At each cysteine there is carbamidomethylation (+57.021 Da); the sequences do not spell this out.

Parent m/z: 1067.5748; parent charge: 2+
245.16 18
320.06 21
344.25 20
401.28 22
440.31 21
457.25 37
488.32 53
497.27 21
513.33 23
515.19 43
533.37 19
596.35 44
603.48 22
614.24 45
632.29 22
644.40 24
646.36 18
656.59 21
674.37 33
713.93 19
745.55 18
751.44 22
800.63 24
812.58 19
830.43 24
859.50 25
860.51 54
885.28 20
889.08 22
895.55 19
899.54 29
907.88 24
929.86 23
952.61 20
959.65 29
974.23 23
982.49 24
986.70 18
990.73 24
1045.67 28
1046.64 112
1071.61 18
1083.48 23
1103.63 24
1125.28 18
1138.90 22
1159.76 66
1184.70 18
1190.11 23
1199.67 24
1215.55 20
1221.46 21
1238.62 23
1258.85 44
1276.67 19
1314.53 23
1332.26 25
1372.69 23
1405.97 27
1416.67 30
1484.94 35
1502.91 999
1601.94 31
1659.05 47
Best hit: TSESAGVPFVISVSVAN[Deamidated]SILR
Confidence in the match: 98%
Mods: deamidation on N17
Molecular formula: C94H156N24O32
Theoretical neutral mass: 2133.1317 Da
Explained intensity: 62%
Measured neutral mass: 2133.135 Da
Fragment ions:
401.28,y3 +ILR
488.32,y4 +S
603.48,y5 +N[Deamidated]
674.37,y6 +A
860.51,y8 +SV
959.65,y9 +V
1046.64,y10 +S
1159.76,y11 +I
1258.85,y12 +V
1405.97,y13 +F
1502.91,y14 +P
1601.94,y15 +V
1659.05,y16 +G
533.37,b6
632.29,b7 +V
1484.94,y14-H2O
515.19,b6-H2O
614.24,b7-H2O

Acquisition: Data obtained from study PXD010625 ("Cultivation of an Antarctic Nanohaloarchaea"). The study cultivates the Antarctic nanohaloarchaeon Candidatus Nanohaloarchaeum antarcticus and shows it depends on the haloarchaeal host Halorubrum lacusprofundi. Proteomics of an enrichment co-culture rich in the nanohaloarchaeon assessed its metabolic pathways and the very large SPEARE protein. Protein from one culture was separated by gel electrophoresis into molecular-weight slices, and each slice was analysed. Conditions of this sample: run type: fraction series; organism: Candidatus Nanohaloarchaeum antarcticus with Halorubrum lacusprofundi (enrichment co-culture); material: cells (whole cell protein extract); extract: SDS-PAGE gel slice, in-gel trypsin digest; fraction: gel slice 52-95 kDa. Enzyme: trypsin. The instrument was Orbitrap Fusion Lumos. Fragments were measured at unit resolution, so match them within 0.5 m/z.